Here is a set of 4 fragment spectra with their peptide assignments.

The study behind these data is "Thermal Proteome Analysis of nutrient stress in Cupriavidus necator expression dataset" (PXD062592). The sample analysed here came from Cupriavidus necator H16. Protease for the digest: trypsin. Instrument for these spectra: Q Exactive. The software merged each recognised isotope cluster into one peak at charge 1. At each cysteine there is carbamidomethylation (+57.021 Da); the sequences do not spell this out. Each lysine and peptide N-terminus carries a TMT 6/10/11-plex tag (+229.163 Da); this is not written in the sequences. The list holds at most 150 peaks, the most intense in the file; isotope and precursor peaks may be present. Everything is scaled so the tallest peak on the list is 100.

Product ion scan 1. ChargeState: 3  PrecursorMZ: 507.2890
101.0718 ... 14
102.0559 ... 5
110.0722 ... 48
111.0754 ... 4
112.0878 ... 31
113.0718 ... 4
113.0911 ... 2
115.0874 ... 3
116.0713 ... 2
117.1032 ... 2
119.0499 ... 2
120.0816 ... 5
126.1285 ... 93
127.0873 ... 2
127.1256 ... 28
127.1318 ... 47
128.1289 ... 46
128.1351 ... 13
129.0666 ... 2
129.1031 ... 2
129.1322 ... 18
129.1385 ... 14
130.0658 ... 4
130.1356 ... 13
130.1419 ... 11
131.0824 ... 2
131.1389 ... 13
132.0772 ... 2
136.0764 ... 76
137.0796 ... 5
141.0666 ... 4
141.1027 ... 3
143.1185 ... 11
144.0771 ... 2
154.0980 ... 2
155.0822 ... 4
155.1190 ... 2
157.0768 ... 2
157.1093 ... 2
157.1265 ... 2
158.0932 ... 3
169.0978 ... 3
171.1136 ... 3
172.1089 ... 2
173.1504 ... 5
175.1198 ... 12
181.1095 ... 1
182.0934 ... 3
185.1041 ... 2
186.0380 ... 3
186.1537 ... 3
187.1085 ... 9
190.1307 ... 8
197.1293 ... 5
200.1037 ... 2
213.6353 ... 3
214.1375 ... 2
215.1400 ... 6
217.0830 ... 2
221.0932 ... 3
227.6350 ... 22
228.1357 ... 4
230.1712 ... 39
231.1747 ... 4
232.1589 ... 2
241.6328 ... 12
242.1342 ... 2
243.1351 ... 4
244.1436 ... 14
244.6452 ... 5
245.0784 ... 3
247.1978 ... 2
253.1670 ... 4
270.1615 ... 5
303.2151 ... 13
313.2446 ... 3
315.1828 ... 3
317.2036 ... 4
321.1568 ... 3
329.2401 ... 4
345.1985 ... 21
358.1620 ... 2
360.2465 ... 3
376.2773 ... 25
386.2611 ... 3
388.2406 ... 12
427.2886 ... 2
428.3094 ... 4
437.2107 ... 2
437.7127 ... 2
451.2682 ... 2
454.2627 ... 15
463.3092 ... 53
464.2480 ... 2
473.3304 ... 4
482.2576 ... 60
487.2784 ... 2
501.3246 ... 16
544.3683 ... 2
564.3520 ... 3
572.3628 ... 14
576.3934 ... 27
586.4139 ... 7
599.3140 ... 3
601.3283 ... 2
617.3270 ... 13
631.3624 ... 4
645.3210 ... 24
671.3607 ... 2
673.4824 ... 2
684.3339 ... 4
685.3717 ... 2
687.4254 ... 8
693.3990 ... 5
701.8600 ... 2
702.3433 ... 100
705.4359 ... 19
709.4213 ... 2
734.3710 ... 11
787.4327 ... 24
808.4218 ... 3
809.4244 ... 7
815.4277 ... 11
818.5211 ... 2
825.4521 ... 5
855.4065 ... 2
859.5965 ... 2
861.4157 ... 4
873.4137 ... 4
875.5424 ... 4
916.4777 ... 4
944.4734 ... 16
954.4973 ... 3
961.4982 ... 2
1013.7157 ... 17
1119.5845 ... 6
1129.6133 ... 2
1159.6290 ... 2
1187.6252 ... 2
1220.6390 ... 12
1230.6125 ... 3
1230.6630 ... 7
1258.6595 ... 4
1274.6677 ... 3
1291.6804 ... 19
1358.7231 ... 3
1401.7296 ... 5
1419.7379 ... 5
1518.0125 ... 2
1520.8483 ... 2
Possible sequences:
1. DHYGIELSK | 99%
Calculated mass: 1518.8448 Da; Bond coverage: 8 of 8; Source protein: Glutathione S-transferase (sspA, Q0K6A8); Position in protein: 164-172; Cleavage: one end was not made by the enzyme
Ion assignments: 102.0559 [immonium E], 110.0722 [immonium H], 111.0754 [immonium H M+1], 126.1285 [tag reporter], 127.1256 [tag reporter], 127.1318 [tag reporter], 128.1289 [tag reporter], 128.1351 [tag reporter], 129.1322 [tag reporter], 129.1385 [tag reporter], 130.1356 [tag reporter], 130.1419 [tag reporter], 131.1389 [tag reporter], 136.0764 [immonium Y], 137.0796 [immonium Y M+1], 143.1185 [internal GI-CO], 171.1136 [internal GI], 215.1400 [internal IE-CO], 221.0932 [internal YG], 230.1712 [intact tag], 231.1747 [intact tag M+1], 232.1589 [y_2²⁺], 241.6328 [b_2²⁺], 242.1342 [b_2²⁺ M+1], 243.1351 [internal IE], 317.2036 [a_1], 345.1985 [b_1], 376.2773 [y_1], 454.2627 [a_2], 463.3092 [y_2], 464.2480 [b_2-H2O], 482.2576 [b_2], 576.3934 [y_3], 617.3270 [a_3], 645.3210 [b_3], 684.3339 [b_4-H2O], 687.4254 [y_4-H2O], 702.3433 [b_4], 705.4359 [y_4], 787.4327 [a_5], 815.4277 [b_5], 818.5211 [y_5], 875.5424 [y_6], 916.4777 [a_6], 944.4734 [b_6]

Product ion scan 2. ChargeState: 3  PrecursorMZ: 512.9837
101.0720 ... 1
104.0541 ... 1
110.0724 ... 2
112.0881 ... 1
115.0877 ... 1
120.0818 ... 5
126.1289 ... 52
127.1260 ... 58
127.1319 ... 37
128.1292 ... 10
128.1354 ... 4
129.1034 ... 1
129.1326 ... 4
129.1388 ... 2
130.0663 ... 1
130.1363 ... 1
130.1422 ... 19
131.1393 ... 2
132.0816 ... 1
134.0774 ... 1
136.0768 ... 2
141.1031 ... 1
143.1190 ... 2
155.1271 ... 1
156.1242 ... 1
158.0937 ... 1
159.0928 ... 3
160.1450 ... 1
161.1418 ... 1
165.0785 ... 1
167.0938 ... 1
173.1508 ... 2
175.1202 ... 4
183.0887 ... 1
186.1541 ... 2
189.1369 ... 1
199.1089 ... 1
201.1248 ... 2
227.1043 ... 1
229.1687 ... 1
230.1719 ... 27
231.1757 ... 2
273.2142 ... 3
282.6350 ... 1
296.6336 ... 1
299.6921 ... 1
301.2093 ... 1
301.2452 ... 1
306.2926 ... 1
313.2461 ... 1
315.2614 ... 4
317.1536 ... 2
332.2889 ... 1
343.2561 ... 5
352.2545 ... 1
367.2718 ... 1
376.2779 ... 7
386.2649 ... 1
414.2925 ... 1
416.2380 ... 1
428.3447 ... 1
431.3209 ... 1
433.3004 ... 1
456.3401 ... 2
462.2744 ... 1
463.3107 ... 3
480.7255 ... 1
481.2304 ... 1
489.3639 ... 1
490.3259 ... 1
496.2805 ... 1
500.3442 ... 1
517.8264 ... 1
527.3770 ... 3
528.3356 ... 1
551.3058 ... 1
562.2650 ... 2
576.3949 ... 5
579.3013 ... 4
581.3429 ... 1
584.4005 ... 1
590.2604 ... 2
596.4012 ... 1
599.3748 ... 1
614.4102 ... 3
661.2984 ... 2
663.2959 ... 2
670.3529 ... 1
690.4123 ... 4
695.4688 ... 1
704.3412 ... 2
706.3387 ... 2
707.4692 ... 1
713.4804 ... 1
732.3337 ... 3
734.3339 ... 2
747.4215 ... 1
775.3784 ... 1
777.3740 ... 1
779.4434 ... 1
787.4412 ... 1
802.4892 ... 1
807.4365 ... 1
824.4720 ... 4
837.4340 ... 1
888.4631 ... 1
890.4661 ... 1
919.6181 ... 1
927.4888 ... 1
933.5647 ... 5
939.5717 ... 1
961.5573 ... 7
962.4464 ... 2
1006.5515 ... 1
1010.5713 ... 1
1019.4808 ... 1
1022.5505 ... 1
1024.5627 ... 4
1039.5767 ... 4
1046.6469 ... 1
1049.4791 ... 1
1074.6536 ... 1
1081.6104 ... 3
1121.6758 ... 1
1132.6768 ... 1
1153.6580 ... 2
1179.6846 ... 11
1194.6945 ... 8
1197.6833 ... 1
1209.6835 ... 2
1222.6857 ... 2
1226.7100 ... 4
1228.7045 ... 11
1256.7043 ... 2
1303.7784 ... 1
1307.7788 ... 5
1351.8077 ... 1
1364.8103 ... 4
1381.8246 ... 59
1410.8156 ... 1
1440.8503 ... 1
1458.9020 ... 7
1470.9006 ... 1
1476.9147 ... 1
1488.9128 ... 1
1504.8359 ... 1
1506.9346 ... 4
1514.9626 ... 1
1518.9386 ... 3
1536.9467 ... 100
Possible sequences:
1. IIASVPEISK and a sodium ion in place of a proton (+21.982 Da), position not fixed by the fragments | 90%
Source protein: Asparaginase (ansA, Q0KAG0); Position in protein: 82-91
Ion assignments: 126.1289 [tag reporter], 127.1260 [tag reporter], 127.1319 [tag reporter], 128.1292 [tag reporter], 128.1354 [tag reporter], 129.1326 [tag reporter], 129.1388 [tag reporter], 130.1363 [tag reporter], 130.1422 [tag reporter], 131.1393 [tag reporter], 230.1719 [intact tag], 231.1757 [intact tag M+1], 315.2614 [a_1], 343.2561 [b_1], 376.2779 [y_1], 428.3447 [a_2], 456.3401 [b_2], 462.2744 [y_6²⁺], 463.3107 [y_2], 527.3770 [b_3], 576.3949 [y_3], 596.4012 [b_4-H2O], 614.4102 [b_4], 695.4688 [b_5-H2O], 713.4804 [b_5], 824.4720 [y_5], 933.5647 [a_7], 961.5573 [b_7], 1010.5713 [y_7], 1081.6104 [y_8], 1194.6945 [y_9], 1536.9467 [prec]

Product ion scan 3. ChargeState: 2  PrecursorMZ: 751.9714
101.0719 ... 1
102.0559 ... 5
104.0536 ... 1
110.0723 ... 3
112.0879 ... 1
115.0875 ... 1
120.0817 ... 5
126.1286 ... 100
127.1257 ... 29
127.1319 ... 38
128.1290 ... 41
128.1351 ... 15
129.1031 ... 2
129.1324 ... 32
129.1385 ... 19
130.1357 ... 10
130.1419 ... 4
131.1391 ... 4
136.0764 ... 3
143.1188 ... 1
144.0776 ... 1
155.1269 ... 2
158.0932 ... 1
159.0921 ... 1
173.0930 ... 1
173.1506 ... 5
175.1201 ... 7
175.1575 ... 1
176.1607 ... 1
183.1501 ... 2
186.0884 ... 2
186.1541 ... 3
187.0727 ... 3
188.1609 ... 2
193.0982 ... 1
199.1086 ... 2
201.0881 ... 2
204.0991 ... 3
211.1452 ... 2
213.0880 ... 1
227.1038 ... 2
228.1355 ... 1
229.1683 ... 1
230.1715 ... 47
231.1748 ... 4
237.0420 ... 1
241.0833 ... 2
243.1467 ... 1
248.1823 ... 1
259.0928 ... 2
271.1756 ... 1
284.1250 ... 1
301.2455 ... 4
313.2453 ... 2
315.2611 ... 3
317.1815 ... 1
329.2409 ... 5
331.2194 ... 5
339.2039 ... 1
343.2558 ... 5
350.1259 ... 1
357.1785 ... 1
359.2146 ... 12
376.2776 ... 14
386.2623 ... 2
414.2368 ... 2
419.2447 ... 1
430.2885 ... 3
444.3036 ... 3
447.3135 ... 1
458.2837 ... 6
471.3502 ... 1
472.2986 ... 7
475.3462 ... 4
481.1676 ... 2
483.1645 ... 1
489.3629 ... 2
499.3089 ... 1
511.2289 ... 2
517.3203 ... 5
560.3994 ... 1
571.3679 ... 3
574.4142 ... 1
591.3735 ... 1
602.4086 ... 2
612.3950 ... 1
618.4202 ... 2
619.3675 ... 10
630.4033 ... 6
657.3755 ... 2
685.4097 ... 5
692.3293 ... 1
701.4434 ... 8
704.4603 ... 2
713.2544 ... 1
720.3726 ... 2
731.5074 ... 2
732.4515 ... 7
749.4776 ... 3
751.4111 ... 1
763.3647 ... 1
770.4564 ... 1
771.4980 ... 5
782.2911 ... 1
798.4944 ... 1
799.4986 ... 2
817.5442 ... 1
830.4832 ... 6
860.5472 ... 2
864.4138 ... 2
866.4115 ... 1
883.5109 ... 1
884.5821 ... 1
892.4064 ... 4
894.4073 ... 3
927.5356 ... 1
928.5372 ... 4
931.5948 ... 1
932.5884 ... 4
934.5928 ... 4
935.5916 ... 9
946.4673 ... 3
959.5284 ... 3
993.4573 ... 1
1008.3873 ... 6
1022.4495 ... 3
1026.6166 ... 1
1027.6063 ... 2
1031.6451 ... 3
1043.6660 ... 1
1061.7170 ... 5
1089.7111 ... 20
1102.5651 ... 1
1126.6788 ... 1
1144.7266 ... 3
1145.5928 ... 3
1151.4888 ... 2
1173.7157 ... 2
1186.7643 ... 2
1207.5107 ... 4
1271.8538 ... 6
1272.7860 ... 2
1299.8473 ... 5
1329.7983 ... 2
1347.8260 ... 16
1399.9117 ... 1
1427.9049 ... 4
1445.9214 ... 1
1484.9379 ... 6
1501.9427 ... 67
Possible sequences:
1. EIFLKPIQG | 99%
Calculated mass: 1501.9274 Da; Bond coverage: 8 of 8; Source protein: OmpA family protein (H16_A2944, Q0K7K1); Position in protein: 204-212; Cleavage: one end was not made by the enzyme
Ion assignments: 101.0719 [immonium Q], 102.0559 [immonium E], 120.0817 [immonium F], 126.1286 [tag reporter], 127.1257 [tag reporter], 127.1319 [tag reporter], 128.1290 [tag reporter], 128.1351 [tag reporter], 129.1324 [tag reporter], 129.1385 [tag reporter], 130.1357 [tag reporter], 130.1419 [tag reporter], 131.1391 [tag reporter], 186.0884 [y_2-H2O], 187.0727 [y_2-NH3], 204.0991 [y_2], 230.1715 [intact tag], 231.1748 [intact tag M+1], 317.1815 [y_3], 331.2194 [a_1], 339.2039 [internal PIQ], 359.2146 [b_1], 414.2368 [y_4], 444.3036 [a_2], 472.2986 [b_2], 591.3735 [a_3], 618.4202 [internal FLK], 619.3675 [b_3], 704.4603 [a_4], 731.5074 [internal IFLK], 732.4515 [b_4], 771.4980 [y_5], 884.5821 [y_6], 1031.6451 [y_7], 1061.7170 [a_5], 1089.7111 [b_5], 1144.7266 [y_8], 1186.7643 [b_6], 1271.8538 [a_7], 1299.8473 [b_7], 1399.9117 [a_8], 1427.9049 [b_8]

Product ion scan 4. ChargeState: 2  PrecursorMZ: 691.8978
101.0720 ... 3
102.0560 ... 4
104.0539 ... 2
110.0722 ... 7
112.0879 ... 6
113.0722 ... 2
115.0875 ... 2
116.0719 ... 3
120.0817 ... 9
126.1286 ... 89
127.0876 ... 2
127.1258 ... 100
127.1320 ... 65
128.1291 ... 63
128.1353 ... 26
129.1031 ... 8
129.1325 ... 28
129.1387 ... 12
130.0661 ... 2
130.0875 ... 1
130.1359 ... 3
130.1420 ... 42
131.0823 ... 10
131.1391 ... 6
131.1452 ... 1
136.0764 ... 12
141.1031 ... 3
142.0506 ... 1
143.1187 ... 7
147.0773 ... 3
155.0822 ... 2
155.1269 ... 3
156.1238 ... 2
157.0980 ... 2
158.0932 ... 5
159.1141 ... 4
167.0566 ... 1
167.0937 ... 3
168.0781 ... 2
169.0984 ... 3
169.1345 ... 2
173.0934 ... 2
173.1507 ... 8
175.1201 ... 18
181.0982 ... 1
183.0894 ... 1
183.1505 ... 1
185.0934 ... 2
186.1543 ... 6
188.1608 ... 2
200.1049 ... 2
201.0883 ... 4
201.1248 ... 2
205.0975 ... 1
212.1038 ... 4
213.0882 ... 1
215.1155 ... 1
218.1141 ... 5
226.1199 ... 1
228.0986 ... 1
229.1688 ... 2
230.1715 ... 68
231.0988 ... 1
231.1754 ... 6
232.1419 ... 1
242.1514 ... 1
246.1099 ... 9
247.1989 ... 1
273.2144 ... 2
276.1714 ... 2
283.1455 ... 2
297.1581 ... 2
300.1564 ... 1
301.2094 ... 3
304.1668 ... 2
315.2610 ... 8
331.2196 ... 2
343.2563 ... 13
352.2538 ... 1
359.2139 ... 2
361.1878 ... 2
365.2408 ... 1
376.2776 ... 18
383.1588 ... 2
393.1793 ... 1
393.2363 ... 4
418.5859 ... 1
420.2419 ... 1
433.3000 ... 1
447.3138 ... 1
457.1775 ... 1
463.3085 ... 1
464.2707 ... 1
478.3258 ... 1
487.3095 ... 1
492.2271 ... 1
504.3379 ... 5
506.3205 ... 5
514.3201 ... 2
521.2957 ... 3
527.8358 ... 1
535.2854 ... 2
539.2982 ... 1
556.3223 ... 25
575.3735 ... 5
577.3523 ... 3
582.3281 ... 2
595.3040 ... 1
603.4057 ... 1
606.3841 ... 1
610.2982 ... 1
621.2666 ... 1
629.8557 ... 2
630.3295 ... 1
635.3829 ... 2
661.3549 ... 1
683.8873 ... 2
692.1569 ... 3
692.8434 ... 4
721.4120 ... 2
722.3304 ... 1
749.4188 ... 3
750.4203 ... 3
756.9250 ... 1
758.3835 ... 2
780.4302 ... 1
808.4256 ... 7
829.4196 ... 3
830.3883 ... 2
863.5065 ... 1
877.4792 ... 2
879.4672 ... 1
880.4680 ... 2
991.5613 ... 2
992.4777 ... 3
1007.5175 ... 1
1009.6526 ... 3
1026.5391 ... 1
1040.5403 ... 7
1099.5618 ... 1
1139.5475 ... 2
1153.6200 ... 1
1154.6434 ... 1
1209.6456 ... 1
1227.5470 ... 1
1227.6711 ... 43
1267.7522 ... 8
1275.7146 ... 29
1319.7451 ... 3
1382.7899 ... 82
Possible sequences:
1. LYAACAAGK | 85%
Calculated mass: 1381.7794 Da; Bond coverage: 7 of 8; Source protein: Type VI secretion system tube protein Hcp (H16_B2432, Q0JYG0); Position in protein: 71-79; Cleavage: one end was not made by the enzyme
Ion assignments: 126.1286 [tag reporter], 127.1258 [tag reporter], 127.1320 [tag reporter], 128.1291 [tag reporter], 128.1353 [tag reporter], 129.1325 [tag reporter], 129.1387 [tag reporter], 130.1359 [tag reporter], 130.1420 [tag reporter], 131.1391 [tag reporter], 131.1452 [tag reporter], 136.0764 [immonium Y], 230.1715 [intact tag], 231.1754 [intact tag M+1], 315.2610 [a_1], 343.2563 [b_1], 376.2776 [y_1], 433.3000 [y_2], 478.3258 [a_2], 487.3095 [y_3-NH3], 504.3379 [y_3], 506.3205 [b_2], 575.3735 [y_4], 577.3523 [b_3], 780.4302 [a_5], 808.4256 [b_5], 877.4792 [y_7], 879.4672 [b_6], 1007.5175 [b_8], 1040.5403 [y_8], 1382.7899 [prec]